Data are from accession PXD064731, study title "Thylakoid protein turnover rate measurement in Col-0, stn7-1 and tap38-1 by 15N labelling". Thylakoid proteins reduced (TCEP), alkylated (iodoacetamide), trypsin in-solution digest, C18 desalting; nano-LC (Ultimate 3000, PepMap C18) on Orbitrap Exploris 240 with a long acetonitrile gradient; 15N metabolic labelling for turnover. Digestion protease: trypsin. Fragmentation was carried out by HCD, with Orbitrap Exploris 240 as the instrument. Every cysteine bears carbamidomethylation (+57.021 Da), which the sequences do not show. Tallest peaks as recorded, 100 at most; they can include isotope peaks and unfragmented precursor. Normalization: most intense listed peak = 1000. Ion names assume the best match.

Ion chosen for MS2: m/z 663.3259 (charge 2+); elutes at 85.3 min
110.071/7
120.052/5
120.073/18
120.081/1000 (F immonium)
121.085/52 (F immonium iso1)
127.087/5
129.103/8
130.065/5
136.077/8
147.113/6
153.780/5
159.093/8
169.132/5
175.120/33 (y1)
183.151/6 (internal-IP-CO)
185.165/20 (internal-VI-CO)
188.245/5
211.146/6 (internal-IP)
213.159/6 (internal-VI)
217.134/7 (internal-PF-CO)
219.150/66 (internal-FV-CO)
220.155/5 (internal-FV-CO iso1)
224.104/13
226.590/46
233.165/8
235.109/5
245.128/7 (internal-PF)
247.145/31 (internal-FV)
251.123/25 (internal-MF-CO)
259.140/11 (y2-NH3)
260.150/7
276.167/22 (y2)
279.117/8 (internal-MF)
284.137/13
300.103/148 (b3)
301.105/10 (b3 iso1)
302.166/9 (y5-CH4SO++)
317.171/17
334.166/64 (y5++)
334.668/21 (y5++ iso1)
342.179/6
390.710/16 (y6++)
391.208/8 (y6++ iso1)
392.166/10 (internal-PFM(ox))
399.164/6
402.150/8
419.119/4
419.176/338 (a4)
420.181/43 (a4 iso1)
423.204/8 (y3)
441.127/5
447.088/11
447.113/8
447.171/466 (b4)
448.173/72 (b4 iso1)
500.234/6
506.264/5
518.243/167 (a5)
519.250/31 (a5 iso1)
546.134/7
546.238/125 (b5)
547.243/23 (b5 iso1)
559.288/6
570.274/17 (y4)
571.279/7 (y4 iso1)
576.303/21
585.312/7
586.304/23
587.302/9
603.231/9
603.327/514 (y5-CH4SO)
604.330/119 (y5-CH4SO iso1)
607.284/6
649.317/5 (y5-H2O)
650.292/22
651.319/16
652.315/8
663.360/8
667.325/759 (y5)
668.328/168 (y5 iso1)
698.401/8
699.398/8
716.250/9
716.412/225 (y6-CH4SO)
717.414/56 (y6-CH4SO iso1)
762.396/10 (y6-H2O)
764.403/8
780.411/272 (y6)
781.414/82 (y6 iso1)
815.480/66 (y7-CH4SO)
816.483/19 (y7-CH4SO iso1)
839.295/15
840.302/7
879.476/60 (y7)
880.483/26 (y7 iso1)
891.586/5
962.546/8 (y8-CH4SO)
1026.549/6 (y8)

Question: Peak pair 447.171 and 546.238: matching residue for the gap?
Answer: The peaks are 99.067 apart, matching valine (V) with residue mass 99.068.

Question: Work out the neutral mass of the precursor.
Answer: Subtract 1.00728 from the m/z and multiply the result by 2: 1324.637 Da.

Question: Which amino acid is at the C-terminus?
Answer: Residue: arginine (R).

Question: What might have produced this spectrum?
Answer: (pyro)-QGMFVIPFM(ox)TR (0.99)

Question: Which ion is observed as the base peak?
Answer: The peak at m/z 120.081 is the ion F immonium, which here means the immonium ion of phenylalanine.

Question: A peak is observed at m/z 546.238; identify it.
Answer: That's b5 at m/z 546.238, in other words the first 5 residues (QGMFV), charge 1+.